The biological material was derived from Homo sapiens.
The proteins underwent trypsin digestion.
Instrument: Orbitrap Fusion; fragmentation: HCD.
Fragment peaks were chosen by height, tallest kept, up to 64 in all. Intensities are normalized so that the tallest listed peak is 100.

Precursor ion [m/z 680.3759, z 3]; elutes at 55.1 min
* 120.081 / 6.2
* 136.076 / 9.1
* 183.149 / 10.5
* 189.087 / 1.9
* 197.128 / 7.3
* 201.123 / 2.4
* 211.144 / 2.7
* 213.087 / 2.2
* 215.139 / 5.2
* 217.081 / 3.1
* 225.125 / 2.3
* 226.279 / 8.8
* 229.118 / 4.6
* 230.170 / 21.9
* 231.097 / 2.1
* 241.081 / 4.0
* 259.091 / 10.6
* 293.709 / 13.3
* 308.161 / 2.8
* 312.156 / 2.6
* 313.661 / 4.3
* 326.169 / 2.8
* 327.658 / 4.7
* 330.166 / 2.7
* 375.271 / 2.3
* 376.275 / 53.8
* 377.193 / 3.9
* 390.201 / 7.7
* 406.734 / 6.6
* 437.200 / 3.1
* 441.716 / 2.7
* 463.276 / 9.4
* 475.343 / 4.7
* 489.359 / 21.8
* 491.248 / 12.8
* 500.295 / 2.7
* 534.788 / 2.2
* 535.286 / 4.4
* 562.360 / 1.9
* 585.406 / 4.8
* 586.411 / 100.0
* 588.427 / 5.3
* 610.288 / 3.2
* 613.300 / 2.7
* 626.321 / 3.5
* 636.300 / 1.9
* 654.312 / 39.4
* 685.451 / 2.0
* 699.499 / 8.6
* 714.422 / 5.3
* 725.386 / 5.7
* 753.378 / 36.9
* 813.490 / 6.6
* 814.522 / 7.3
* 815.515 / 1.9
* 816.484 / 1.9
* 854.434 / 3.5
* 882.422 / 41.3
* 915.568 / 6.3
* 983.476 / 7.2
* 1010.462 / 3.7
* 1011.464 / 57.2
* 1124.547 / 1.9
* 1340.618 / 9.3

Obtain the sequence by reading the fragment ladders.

Precursor record: m/z 680.3759 | charge 3+ | neutral mass 2038.106 Da.

y ladder, read from the C-terminal end, beginning with water plus a proton (19.018):
y1 376.275: +357.257 = K(+229.16)
y2 489.359: +113.084 = L/I
y3 586.411: +97.052 = P
y4 699.499: +113.088 = L/I
y5 814.522: +115.023 = D
y6 915.568: +101.046 = T
Last y ion to whole peptide (MH+): 1123.55 = an unresolved gap

The b series goes from the N-terminus, and its starting value is a proton (1.007):
b1 390.201: +389.194 = C(+57.02) with the terminal +229.16
b2 491.248: +101.047 = T
b3 654.312: +163.064 = Y
b4 753.378: +99.066 = V
b5 882.422: +129.044 = E
b6 1011.464: +129.042 = E
b7 1124.547: +113.083 = L/I
b9 1340.618: +216.071 = a gap consistent with D + T, or E + S

The match is the peptide (+229.16)-C(+57.02)TYVEEITDLPIK(+229.16). Its calculated mass is 2038.106 Da. The steps do not tell L from I, so the letters chosen there are not shown by the ladders.

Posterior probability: 99%
Peaks accounted for: y3 586.411; b6 1011.464; y1 376.275; b5 882.422; b3 654.312; b4 753.378; intact tag 230.170; y2 489.359; y3++ 293.709; b2 491.248; int(EE) 259.091; int(LP-CO) 183.149; b9 1340.618; immonium Y 136.076; y4 699.499; b1 390.201; int(IT-H2O) 197.128; y5 814.522; a6 983.476; y6 915.568; a4 725.386; int(IT) 215.139; int(VE) 229.118; int(EE-H2O) 241.081; a3 626.321; int(TD) 217.081; int(DLP) 326.169; int(LP) 211.144; int(ITD) 330.166; int(ITD-H2O) 312.156; int(VE-CO) 201.123; int(EE-CO) 231.097; b3-H2O 636.300; int(TD-CO) 189.087; b7 1124.547